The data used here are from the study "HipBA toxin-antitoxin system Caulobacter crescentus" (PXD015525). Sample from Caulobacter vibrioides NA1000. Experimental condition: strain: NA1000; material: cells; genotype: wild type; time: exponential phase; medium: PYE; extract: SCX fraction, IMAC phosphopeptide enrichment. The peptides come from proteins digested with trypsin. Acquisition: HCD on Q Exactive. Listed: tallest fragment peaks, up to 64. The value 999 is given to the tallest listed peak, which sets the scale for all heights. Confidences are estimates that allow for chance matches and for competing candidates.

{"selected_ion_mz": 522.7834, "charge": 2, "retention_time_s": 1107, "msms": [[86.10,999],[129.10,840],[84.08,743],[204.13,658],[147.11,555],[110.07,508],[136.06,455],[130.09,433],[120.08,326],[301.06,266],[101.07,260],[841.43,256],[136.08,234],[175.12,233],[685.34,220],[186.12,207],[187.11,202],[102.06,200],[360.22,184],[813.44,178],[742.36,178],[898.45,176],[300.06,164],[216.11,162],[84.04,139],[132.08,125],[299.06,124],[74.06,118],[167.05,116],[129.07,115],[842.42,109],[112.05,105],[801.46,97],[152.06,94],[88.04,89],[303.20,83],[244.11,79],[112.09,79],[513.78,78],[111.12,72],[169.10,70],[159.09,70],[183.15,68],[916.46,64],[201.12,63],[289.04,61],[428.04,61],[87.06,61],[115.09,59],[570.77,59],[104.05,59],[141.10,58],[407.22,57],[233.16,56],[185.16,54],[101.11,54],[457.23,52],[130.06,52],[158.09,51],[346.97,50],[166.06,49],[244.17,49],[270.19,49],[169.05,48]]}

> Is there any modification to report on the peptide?
No, nothing to report.

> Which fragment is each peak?
imm(L/I) = 86.10, y1-18 = 129.10, imm(K-17) = 84.08, y2 = 204.13, y1 = 147.11, y1-17 = 130.09, b8 = 841.43, b6 = 685.34, y2-18 = 186.12, y2-17 = 187.11, y4 = 360.22, a8 = 813.44, b7 = 742.36, b9 = 898.45, a2 = 216.11, y8 = 801.46, imm(D) = 88.04, y3 = 303.20, b2 = 244.11, imm(R-17) = 112.09, precursor-18^2+ = 513.78, imm(W) = 159.09, imm(K) = 101.11, b4 = 457.23

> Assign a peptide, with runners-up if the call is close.
GWGRIDGVGK
Conf.: high

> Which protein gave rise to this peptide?
Dihydrolipoyl dehydrogenase (CCNA_00346, A0A0H3C3C8), residues 113 to 122.

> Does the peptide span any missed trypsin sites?
Missed sites: 1, after R4.

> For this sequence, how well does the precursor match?
The error is +1.0 ppm, given a calculated m/z of 522.7829.